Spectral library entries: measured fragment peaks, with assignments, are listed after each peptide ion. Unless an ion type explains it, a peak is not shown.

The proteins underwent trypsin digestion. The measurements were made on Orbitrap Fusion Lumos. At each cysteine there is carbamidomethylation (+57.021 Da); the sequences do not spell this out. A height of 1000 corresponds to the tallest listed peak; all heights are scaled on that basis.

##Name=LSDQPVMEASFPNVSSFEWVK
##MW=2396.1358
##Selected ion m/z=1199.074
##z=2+
Peak m/z;abundance;annotation
1192.597;1000;y10
882.433;349;y7
169.133;340;internal-PV-CO
197.128;294;internal-PV
1426.694;275;y12
331.125;269;internal-SDQ
457.212;229;internal-PVME
201.123;209;b2
311.172;201;internal-PNV
444.209;187;b4
212.103;177;internal-PN
795.405;170;y6
432.258;156;y3
528.250;147;internal-PVMEA
708.366;136;y5
328.169;135;internal-PVM
561.306;134;y4
244.092;133;internal-DQ
541.263;126;b5
1497.738;125;y13
316.152;116;b3
246.182;111;y2
1339.647;110;y11
398.204;107;internal-PNVS
173.128;102;a2
261.090;89;internal-ME
1498.712;86;b14-NH3
159.091;83;immonium W
640.332;81;b6
147.112;68;y1
550.230;68;internal-SFEW
101.070;57;immonium Q
120.080;52;immonium F
$$$$
Assignment confidence: very strong, 99%